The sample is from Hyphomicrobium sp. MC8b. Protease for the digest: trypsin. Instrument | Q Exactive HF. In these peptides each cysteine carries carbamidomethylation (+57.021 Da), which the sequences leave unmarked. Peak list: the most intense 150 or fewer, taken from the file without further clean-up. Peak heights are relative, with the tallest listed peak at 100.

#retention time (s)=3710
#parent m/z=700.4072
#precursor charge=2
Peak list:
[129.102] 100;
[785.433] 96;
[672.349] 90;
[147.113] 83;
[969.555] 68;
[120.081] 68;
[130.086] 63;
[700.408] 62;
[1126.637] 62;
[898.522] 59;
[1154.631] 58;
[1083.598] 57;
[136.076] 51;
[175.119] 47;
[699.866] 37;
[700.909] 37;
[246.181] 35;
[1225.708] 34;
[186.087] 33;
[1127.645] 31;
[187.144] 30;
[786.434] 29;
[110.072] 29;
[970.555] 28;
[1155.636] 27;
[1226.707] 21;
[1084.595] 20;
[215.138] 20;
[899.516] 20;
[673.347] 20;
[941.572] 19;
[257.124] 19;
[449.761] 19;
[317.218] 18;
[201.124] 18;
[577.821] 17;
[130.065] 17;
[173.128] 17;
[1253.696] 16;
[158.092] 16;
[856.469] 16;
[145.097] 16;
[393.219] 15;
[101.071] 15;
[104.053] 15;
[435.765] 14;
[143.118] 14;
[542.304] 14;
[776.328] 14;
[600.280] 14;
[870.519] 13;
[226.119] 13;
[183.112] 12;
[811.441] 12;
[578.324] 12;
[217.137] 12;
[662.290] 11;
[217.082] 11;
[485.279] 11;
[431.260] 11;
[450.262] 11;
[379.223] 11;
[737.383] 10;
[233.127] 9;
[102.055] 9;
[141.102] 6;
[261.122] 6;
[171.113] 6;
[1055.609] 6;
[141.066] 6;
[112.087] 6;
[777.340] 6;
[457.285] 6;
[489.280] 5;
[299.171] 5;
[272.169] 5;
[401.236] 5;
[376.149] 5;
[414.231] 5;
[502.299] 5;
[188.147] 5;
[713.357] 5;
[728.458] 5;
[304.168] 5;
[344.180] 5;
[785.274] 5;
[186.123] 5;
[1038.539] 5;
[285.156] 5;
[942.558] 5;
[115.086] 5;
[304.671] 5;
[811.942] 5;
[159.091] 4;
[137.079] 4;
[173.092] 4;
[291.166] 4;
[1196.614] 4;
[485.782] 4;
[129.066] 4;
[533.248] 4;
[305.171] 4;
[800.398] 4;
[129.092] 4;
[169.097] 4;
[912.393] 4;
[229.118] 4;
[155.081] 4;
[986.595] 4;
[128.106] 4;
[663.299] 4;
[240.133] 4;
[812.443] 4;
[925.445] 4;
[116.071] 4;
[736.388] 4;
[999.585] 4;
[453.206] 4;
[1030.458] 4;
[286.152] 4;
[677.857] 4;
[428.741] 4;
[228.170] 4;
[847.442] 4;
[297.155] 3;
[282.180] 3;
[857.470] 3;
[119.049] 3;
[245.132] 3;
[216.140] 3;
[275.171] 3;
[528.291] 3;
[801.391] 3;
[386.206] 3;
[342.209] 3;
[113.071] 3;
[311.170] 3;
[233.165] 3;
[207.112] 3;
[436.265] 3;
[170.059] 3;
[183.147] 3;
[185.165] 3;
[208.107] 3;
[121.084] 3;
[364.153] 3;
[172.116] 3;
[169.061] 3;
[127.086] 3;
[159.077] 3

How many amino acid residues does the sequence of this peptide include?
13 residues in total.

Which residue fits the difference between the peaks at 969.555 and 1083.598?
The spacing of 114.043 matches asparagine (N), whose residue mass is 114.043.

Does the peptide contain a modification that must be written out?
The answer is no.

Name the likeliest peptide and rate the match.
- MLRGVDILANAVK - 0.99

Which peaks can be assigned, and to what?
147.113 y1, 246.181 y2, 317.218 y3, 431.260 y4, 502.299 y5, 728.458 y7, 942.558 y9, 999.585 y10, 245.132 b2, 401.236 b3, 672.349 b6, 785.433 b7, 393.219 b7 2+, 898.522 b8, 449.761 b8 2+, 969.555 b9, 485.279 b9 2+, 1083.598 b10, 542.304 b10 2+, 1154.631 b11, 577.821 b11 2+, 1253.696 b12, 129.102 y1-H2O, 130.086 y1-NH3, 228.170 y2-H2O, 414.231 y4-NH3, 217.137 a2, 870.519 a8, 1055.609 a10, 1126.637 a11, 1225.708 a12, 700.408 precursor 2+, 143.118 AV-CO internal, 158.092 AN-CO internal, 171.113 AV internal, 186.087 AN internal, 201.124 DI-CO internal, 229.118 DI internal, 257.124 ANA internal, 285.156 NAV internal, 299.171 LAN internal, 104.053 imm. M, 112.087 imm. R-NH3, 450.262 b8 2+ iso1, 485.782 b9 2+ iso1, 578.324 b11 2+ iso1, 673.347 b6 iso1, 700.909 precursor 2+ iso1, 786.434 b7 iso1, 970.555 b9 iso1, 1084.595 b10 iso1, 1127.645 a11 iso1, 1155.636 b11 iso1, 1226.707 a12 iso1

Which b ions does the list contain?
b2, b3, b6, b7, b8, b9, b10, b11 and b12.